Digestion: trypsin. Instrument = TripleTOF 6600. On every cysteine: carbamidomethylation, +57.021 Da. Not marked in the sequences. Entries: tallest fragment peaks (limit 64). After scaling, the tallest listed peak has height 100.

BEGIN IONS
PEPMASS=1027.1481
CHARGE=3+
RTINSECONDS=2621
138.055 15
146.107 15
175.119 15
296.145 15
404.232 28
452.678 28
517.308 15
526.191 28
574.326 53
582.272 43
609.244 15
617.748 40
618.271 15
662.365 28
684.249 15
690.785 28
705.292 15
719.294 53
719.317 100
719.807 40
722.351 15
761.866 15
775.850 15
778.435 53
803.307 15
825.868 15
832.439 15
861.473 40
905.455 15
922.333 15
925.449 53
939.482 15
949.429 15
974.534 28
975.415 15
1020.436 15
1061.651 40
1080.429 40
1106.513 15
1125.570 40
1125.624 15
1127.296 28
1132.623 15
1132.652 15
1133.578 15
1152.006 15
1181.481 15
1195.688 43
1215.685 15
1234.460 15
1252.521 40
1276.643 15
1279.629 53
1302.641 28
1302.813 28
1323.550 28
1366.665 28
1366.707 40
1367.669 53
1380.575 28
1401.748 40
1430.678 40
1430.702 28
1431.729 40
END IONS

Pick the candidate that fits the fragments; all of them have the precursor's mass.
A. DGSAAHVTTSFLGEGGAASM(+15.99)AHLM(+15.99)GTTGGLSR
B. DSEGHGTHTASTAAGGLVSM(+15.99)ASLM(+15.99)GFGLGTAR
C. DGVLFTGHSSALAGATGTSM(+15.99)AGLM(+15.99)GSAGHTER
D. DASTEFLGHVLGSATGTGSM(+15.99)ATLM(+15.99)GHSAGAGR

B

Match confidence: 99%
Fragment ions:
m/z 574.326: y6
m/z 719.294: b16(2+)
m/z 778.435: y8
m/z 925.449: y9
m/z 1279.629: y13-64
m/z 617.748: b13-18(2+)
m/z 719.807: b16(2+) isotope
m/z 1080.429: b11
m/z 1125.570: y11
m/z 1252.521: b13
m/z 1430.678: y14
m/z 404.232: y4
m/z 452.678: b9-18(2+)
m/z 526.191: b5
m/z 690.785: b15(2+)
m/z 974.534: y10-64
m/z 1323.550: b14
m/z 1366.665: y14-64
m/z 1380.575: b15
m/z 175.119: y1
m/z 517.308: y5
m/z 684.249: b7
m/z 775.850: b17(2+)
m/z 803.307: b8-18
m/z 905.455: y19-18(2+)
m/z 922.333: b9
m/z 975.415: b10-18
m/z 1132.623: y12-64
m/z 1181.481: b12